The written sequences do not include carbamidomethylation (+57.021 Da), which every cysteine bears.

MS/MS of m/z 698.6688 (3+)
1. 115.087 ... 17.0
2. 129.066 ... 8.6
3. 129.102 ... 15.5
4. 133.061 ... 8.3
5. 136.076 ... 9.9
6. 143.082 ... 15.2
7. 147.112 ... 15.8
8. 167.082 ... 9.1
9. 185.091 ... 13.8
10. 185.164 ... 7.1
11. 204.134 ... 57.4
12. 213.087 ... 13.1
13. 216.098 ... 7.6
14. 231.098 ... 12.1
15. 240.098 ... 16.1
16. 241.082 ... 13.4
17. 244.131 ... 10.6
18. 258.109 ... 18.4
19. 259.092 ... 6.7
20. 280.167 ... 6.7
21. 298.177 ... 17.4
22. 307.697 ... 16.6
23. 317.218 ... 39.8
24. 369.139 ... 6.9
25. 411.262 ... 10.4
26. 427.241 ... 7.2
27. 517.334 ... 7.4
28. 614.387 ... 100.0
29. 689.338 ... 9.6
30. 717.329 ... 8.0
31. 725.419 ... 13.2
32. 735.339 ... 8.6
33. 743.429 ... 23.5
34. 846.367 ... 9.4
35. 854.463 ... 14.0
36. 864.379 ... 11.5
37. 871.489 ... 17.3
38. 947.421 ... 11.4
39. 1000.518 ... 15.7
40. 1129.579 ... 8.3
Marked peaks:
- y1, 147.112
- y2, 204.134
- y3, 317.218
- y5, 517.334
- y6, 614.387
- y6^2+, 307.697
- y7, 743.429
- y8, 871.489
- y9, 1000.518
- y10, 1129.579
- b2, 143.082
- b3, 244.131
- b8, 735.339
- b9, 864.379
- y1-H2O, 129.102
- y7-H2O, 725.419
- y8-NH3, 854.463
- y8-H2O^2+, 427.241
- b8-H2O, 717.329
- b9-H2O, 846.367
- b10-H2O, 947.421
- a2, 115.087
- internal-PS-H2O, 167.082
- internal-PS, 185.091
- internal-ET-H2O, 213.087
- internal-ET, 231.098
- internal-EQ-H2O, 240.098
- internal-EE-H2O, 241.082
- internal-EQ, 258.109
- internal-EE, 259.092
- internal-PSI-H2O, 280.167
- internal-PSI, 298.177
- internal-PSII, 411.262
Top candidate: AATSSM(ox)GLETEEQEPSIIGK
Est. probability: 99%
Other contenders: none found
Mods: oxidation on M6
Monoisotopic mass: 2092.9834 Da
Precursor mass error: +0.5 ppm
Intensity explained: 91%
Cleavages seen: 13 of 19
Organism: Homo sapiens
Termini: one end was not made by the enzyme

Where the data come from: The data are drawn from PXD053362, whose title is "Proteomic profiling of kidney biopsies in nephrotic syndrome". The analysed material came from Homo sapiens. Experimental condition: material: laser-microdissected kidney biopsy tissue (FFPE); clinical group: idiopathic nephrotic syndrome. Proteolysis was carried out with trypsin. Data were collected with HCD fragmentation on Orbitrap Exploris 480.